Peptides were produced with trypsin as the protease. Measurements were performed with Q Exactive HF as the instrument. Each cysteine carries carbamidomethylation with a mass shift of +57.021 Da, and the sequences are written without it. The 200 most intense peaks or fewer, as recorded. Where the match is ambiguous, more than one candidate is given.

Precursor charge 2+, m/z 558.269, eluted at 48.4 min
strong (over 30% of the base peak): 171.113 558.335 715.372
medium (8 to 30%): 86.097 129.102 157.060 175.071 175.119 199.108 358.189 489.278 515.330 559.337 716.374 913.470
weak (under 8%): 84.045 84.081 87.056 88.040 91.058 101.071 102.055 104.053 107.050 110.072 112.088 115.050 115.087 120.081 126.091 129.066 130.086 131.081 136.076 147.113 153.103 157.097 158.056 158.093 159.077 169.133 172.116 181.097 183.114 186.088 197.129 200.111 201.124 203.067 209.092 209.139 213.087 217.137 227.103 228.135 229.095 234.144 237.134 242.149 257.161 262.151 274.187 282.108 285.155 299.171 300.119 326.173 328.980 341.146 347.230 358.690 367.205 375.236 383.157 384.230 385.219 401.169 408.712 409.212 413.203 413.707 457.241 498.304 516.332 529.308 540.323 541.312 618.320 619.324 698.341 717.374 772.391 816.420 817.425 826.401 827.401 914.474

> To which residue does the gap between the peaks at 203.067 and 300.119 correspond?
The residue mass of proline (P) is 97.053, which matches the gap of 97.052.

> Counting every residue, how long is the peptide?
It has 10 residues.

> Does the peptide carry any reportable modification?
Modifications to report: none.

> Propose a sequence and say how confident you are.
SDPTPENLSR - very high

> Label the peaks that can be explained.
715.37 y6, 171.11 internal PT-CO, 199.11 internal PT, 716.37 y6 isotope, 175.12 y1, 358.19 y6^2+, 86.10 Imm-L/I, 913.47 y8, 175.07 a2, 489.28 y4, 358.69 y6^2+ isotope, 816.42 y7, 203.07 b2, 618.32 y5, 914.47 y8 isotope, 172.12 internal PT-CO isotope, 158.09 y1-NH3, 181.10 internal PT-H2O, 213.09 internal DP, 84.05 Imm-E-H2O, 698.34 y6-NH3, 87.06 Imm-N, 341.15 internal PEN, 457.24 y8^2+, 262.15 y2, 717.37 y6 2nd isotope, 300.12 b3, 375.24 y3, 200.11 internal PT isotope, 228.14 internal NL, 227.10 internal PE, 209.09 internal PE-H2O, 201.12 internal LS, 112.09 Imm-R-NH3, 383.16 b4-H2O, 102.06 Imm-E, 817.43 y7 isotope, 401.17 b4, 408.71 y7^2+, 619.32 y5 isotope, 88.04 Imm-D, 282.11 b3-H2O, 183.11 internal LS-H2O

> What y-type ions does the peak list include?
y1, y2, y3, y4, y5, y6, y7 and y8.

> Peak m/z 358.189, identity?
m/z 358.189 represents y6^2+, namely the last 6 residues (PENLSR), charge 2+.